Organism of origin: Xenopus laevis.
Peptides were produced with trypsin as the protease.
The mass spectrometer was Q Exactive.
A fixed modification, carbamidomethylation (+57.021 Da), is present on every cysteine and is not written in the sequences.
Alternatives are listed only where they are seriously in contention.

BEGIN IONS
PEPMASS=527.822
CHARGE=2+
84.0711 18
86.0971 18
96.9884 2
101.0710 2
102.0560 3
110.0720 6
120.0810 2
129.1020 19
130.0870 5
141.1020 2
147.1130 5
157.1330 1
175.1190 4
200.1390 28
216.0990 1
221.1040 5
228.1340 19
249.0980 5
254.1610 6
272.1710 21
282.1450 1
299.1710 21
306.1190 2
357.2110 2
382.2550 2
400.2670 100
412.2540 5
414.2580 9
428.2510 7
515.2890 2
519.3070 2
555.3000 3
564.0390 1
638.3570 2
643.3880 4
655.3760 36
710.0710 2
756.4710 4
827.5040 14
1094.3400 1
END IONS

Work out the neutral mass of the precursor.
The neutral mass is 1053.629 Da, from (m/z − 1.00728) × 2.

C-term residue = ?
Lysine, K.

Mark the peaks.
147.1130	y1
400.2670	y3
515.2890	y4
643.3880	y5
756.4710	y6
827.5040	y7
414.2580	y7(2+)
228.1340	b2
299.1710	b3
412.2540	b4
655.3760	b6
129.1020	y1-H2O
130.0870	y1-NH3
382.2550	y3-H2O
282.1450	b3-NH3
200.1390	a2
519.3070	prec-NH3(2+)
254.1610	PR internal
357.2110	IKD internal
428.2510	AIKD internal
86.0971	imm L/I

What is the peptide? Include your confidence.
1. NIAIKDPRK 99%

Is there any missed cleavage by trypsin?
missed=2; after K5 and R8.

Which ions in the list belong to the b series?
b2, b3, b4 and b6.